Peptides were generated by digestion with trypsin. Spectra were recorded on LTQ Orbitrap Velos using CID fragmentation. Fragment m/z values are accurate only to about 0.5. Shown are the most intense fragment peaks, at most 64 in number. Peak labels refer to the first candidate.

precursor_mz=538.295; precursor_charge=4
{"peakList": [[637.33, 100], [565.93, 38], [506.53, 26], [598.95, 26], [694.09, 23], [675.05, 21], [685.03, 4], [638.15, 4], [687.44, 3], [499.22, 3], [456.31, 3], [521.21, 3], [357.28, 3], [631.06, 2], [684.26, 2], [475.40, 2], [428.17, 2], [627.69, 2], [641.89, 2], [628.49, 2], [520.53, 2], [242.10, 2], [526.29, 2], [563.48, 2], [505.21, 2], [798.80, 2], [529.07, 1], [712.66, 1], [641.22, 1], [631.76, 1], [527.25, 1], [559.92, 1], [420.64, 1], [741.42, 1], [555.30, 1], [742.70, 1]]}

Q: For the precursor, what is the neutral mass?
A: 2149.151 Da, the result of (m/z minus 1.00728) times 4.

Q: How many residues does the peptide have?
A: 22 amino acid residues.

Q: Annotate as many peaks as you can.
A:
627.69,y(12)++
684.26,y(13)++ +L
475.40,y(14)+++ +G
499.22,y(15)+++ +A
565.93,y(17)+++ +VT
598.95,y(18)+++ +V
637.33,y(19)+++ +D
694.09,y(21)+++ +GI
357.28,b(4)+
456.31,b(5)+ +V
675.05,y(20)+++ or y(13)-H2O++

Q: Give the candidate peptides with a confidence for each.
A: AGIDVVTAGLKDGLVEGSHGVR
Probability correct: 0.99
Other possibilities: -

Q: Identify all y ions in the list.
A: y12, y13, y14, y15, y17, y18, y19 and y21.

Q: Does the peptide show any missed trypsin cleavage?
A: 1, namely after K11.

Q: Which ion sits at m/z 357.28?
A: Assignment for m/z 357.28: b(4)+, i.e. the first 4 residues (AGID), charge 1+.